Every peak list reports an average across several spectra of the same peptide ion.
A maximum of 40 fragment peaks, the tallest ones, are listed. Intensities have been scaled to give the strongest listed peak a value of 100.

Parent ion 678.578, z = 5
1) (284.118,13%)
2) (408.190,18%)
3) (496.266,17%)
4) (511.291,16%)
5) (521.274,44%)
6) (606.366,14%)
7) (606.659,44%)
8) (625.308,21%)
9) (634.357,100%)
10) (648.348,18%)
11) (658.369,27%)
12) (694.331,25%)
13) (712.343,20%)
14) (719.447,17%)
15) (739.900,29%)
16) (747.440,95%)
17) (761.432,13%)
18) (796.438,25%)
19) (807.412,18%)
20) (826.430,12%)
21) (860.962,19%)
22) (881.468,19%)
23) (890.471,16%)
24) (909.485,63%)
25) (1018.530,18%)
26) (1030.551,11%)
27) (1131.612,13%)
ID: NHGVILIPEGLVESIPELYALLQEIHGLHGK
ID confidence: confident
Modified residues: none
Backbone bonds with an ion: 16 of 30
Order taken from the database: N1-V4, P8-G10, L11-I15, A20-L21, G27-K31
Fragment ions:
1) (284.118,13%) <internal-PEG>
2) (408.190,18%) <b4>
3) (496.266,17%) <internal-PEGLV>
4) (511.291,16%) <y5>
5) (521.274,44%) <b5>
6) (606.366,14%) <a6>
7) (606.659,44%) <y16 3+>
8) (625.308,21%) <internal-PEGLVE>
9) (634.357,100%) <b6>
10) (648.348,18%) <y6>
11) (658.369,27%) <y12 2+>
12) (694.331,25%) <?>
13) (712.343,20%) <?>
14) (719.447,17%) <a7>
15) (739.900,29%) <y13 2+>
16) (747.440,95%) <b7>
17) (761.432,13%) <y7>
18) (796.438,25%) <y14 2+>
19) (807.412,18%) <?>
20) (826.430,12%) <?>
21) (860.962,19%) <y15 2+>
22) (881.468,19%) <y24 3+>
23) (890.471,16%) <y8>
24) (909.485,63%) <y16 2+>
25) (1018.530,18%) <y9>
26) (1030.551,11%) <b10>
27) (1131.612,13%) <y10>

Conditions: Sample organism: Zea mays. Fragmentation technique: CID.